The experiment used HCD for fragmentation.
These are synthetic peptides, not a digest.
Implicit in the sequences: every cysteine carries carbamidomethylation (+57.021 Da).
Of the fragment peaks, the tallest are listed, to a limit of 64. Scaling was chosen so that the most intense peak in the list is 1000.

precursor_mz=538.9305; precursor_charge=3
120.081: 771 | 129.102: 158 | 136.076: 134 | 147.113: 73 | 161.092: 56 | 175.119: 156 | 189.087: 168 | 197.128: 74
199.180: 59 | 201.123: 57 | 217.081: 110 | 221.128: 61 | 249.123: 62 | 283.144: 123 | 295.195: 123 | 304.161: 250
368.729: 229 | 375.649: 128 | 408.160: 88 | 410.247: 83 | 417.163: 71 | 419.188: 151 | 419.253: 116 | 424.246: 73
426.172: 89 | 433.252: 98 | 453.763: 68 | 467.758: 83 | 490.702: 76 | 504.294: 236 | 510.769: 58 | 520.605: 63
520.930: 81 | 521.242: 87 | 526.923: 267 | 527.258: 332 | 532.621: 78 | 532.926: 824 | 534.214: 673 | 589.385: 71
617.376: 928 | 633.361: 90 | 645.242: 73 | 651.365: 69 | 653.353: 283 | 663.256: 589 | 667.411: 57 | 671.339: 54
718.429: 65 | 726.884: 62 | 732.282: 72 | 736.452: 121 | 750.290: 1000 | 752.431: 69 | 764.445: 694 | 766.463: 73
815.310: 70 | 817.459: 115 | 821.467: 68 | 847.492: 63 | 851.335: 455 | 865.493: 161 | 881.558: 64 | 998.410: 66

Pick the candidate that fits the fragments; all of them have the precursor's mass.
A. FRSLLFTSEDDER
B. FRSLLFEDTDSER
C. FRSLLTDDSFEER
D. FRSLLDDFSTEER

A

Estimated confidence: 99%
Peak assignments:
120.081 imm. F
161.092 int. TS-CO
175.119 y1
189.087 int. TS
201.123 int. SL
217.081 int. SE
221.128 int. FT-CO
249.123 int. FT
304.161 y2
375.649 y6²⁺
417.163 y7-H2O²⁺
419.188 y3
424.246 b7-H2O²⁺
426.172 y7²⁺
433.252 b7²⁺
467.758 b8-H2O²⁺
490.702 y8-H2O²⁺
504.294 b4
532.926 precursor-H2O³⁺
534.214 y4
589.385 a5
617.376 b5
645.242 y5-H2O
663.256 y5
732.282 y6-H2O
736.452 a6
750.290 y6
764.445 b6
847.492 b7-H2O
851.335 y7
865.493 b7
998.410 y8